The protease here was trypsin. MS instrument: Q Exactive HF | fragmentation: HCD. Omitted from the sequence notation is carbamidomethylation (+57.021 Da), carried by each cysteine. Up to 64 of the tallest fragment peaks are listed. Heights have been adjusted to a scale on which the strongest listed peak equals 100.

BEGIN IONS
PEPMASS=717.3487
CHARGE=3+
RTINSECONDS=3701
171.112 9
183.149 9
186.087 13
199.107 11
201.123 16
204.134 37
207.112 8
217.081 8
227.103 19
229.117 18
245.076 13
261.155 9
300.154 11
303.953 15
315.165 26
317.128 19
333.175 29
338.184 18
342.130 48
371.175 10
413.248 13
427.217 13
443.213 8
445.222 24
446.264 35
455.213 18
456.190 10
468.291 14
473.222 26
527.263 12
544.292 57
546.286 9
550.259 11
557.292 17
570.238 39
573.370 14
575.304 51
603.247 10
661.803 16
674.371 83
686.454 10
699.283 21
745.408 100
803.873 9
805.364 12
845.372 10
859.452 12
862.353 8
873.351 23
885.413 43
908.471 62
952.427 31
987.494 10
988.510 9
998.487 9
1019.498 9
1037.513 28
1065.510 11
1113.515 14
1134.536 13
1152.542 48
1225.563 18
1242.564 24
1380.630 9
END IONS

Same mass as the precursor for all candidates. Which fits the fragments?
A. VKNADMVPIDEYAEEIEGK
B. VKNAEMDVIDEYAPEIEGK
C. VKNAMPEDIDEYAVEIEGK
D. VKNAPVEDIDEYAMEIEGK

Option C. b and y ions matched: 5 for A, 5 for B, 18 for C and 6 for D.

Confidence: firm, 99%
Ions assigned: 204.134 -> y2, 333.175 -> y3, 446.264 -> y4, 575.304 -> y5, 674.371 -> y6, 745.408 -> y7, 908.471 -> y8, 1037.513 -> y9, 1152.542 -> y10, 1380.630 -> y12, 803.873 -> y14(2+), 413.248 -> b4, 544.292 -> b5, 885.413 -> b8, 443.213 -> b8(2+), 998.487 -> b9, 1113.515 -> b10, 1242.564 -> b11, 315.165 -> y3-H2O, 557.292 -> y5-H2O, 1019.498 -> y9-H2O, 1134.536 -> y10-H2O, 527.263 -> b5-NH3, 171.112 -> AV internal, 186.087 -> NA internal, 199.107 -> PE-CO internal, 201.123 -> DI-CO internal, 217.081 -> ED-CO internal, 227.103 -> PE internal, 229.117 -> DI internal, 245.076 -> ED internal, 300.154 -> AVE internal, 317.128 -> NAM internal, 342.130 -> PED internal, 445.222 -> KNAM internal, 455.213 -> PEDI internal, 570.238 -> PEDID internal, 699.283 -> PEDIDE internal
Apparently also in the isolation window: LPCIFICENNR/2 at m/z 718.34, with 371.175 -> b3, 805.364 -> y6, 952.427 -> y7, 1065.510 -> y8